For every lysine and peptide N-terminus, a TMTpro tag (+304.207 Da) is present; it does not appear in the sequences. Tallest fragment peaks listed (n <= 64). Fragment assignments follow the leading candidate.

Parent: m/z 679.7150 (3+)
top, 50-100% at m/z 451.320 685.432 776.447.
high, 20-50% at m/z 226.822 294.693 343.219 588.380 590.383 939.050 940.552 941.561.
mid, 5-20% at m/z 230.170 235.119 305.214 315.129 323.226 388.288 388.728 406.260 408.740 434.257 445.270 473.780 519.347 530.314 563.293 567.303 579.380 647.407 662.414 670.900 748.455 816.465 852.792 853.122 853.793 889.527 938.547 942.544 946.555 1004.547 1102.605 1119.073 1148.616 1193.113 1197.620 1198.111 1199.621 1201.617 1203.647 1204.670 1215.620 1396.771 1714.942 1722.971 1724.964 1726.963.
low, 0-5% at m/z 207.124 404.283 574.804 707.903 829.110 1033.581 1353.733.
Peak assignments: y1 +K 451.320 | y2 +H 588.380 | y2++ 294.693 | y3 +P 685.432 | y3++ 343.219 | y4 +M 816.465 | y4++ 408.740 | y6 +ST 1004.547 | y8 +GS 1148.616 | y8++ 574.804 | b1 +T 406.260 | b2 +I 519.347 | b3 +A 590.383 | b4 +G 647.407 | b5 +E 776.447 | b6 +I 889.527 | b7 +G 946.555 | b8 +S 1033.581 | b9-H2O 1102.605 | b10-H2O 1203.647 | a5 748.455 | internal PH-CO 207.124 | internal PH 235.119 | whole tag 305.214
Best candidate: TIAGEIGSSTMPHK [very strong, 99%]
Mods: only the fixed ones
Molecular formula: C76[13C]14H151N19[15N]4O27S
Theoretical neutral mass: 2036.1222 Da
Mass error: +0.5 ppm
Backbone bonds with an ion: 12 of 13

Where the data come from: Digestion enzyme: trypsin. What were the spectra measured on? Orbitrap Fusion Lumos.